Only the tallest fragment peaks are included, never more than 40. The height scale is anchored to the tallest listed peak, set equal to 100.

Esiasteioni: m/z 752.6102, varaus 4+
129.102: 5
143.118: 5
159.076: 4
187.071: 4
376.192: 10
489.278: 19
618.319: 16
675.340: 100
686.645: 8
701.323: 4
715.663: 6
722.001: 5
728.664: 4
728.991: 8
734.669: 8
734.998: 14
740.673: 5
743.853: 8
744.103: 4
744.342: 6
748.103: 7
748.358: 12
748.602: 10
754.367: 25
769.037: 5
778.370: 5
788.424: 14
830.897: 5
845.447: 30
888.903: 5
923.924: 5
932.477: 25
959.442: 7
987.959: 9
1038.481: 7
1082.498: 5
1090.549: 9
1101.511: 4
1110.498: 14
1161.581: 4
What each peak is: 376.192: y3, 489.278: y4, 618.319: y5, 675.340: y6, 788.424: y7, 845.447: y8, 932.477: y9, 1090.549: y11, 1161.581: y12, 830.897: b15++, 923.924: b17++, 959.442: b18++, 987.959: b19++, 1038.481: b20++, 1110.498: b22++, 740.673: b22+++, 778.370: b23+++, 1101.511: b22-H2O++, 748.103: parent-H2O++++, 748.358: parent-NH3++++, 159.076: int. GT, 187.071: int. EG, 748.602: parent-NH3++++ 13C
Peptide matches:
- VSDEREGTTKGNEKEDAAGTSGLGELNSR	90%
Monoisotopic mass: 3006.4126 Da
Protein match: G patch domain-containing protein 4 (GPATCH4, Q5T3I0)
Residues: 252-280
Protein's organism: Homo sapiens
Residues whose order the peaks leave open: V1-E15, D16-A17, N27-R29

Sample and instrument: The specimen is from Homo sapiens. Conditions of this sample: extract: whole proteome; method: triplex SILAC (light/medium/heavy), basic reversed-phase fractionation, Q Exactive; silac mix: light lenalidomide 1 uM, medium lenalidomide 10 uM, heavy DMSO; fraction: 09. Protease used: trypsin. Fragmented using HCD.